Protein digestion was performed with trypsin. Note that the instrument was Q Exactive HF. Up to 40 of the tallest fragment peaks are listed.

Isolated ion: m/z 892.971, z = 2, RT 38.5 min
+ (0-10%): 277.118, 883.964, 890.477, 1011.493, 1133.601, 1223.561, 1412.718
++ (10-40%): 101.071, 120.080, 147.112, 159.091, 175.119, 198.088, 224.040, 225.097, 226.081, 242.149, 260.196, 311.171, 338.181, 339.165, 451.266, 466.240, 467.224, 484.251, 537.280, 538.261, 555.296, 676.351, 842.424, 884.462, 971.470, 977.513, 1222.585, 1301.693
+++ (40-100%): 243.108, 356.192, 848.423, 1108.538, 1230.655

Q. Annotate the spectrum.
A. 147.112 y1; 260.196 y2; 676.351 y6; 890.477 y8; 977.513 y9; 1133.601 y11; 1230.655 y12; 1301.693 y13; 243.108 b2; 356.192 b3; 484.251 b4; 1412.718 y14-NH3; 225.097 b2-H2O; 226.081 b2-NH3; 338.181 b3-H2O; 339.165 b3-NH3; 466.240 b4-H2O; 467.224 b4-NH3; 537.280 b5-H2O; 538.261 b5-NH3; 101.071 a1; 883.964 prec-H2O++; 884.462 prec-NH3++; 242.149 internal LQ

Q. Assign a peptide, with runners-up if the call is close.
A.
1. QNLQAPGVSTITADEIK (99%)